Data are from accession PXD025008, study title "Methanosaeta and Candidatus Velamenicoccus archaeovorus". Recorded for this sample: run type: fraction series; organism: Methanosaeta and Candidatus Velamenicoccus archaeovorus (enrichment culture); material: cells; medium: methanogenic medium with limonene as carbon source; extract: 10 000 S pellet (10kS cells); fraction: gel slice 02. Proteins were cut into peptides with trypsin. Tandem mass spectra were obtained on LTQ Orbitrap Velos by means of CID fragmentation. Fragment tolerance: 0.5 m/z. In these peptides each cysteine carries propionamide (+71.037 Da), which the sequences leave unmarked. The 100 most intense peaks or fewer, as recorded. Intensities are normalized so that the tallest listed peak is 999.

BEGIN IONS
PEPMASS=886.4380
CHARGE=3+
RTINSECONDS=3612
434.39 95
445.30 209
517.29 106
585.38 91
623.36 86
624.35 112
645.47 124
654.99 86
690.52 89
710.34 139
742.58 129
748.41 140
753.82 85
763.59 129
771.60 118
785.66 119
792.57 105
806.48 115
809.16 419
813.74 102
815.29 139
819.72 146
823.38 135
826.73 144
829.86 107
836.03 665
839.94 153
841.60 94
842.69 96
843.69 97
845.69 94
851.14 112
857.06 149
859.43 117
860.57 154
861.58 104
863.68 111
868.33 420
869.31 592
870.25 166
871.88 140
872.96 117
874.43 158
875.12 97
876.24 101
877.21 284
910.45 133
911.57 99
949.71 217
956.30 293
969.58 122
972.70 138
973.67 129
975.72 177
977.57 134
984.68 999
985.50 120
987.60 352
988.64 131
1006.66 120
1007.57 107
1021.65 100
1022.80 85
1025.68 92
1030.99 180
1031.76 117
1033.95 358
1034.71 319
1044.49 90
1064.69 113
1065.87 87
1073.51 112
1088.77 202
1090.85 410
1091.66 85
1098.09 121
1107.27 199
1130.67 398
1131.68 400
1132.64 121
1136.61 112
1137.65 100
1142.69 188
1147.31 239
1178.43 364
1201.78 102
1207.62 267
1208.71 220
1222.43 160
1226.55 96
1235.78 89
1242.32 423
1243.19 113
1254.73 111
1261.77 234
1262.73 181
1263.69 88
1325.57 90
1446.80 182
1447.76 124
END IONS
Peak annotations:
  445.30 y5
  645.47 y7
  654.99 y13(2+)
  785.66 y15(2+)
  792.57 y8
  836.03 y16(2+)
  869.31 b16(2+)
  949.71 y18(2+)
  969.58 b9-H2O
  977.57 y10
  987.60 b9
  988.64 b9 M+1
  1030.99 y19(2+)
  1064.69 y11
  1065.87 y11 M+1
  1088.77 b10
  1107.27 b20(2+)
  1142.69 b21(2+)
  1178.43 b22(2+)
  1222.43 y23(2+)
  1235.78 b11
  1242.32 b24(2+)
Peptide candidates:
* LTPLTAYQVTFNDESGQM[Oxidation]SIAAGAR (0.90)
Mods: oxidation on M18 | Molecular formula: C114H181N31O40S | Mass error: +4.5 ppm | Share of listed intensity explained: 28% | Bond coverage: 16 of 24 | Measured neutral mass: 2656.292 Da | Order not fixed by the main ion series: L1-T2, P3-A6, Q8-V9, D13-E14, S19-I20, G23-A24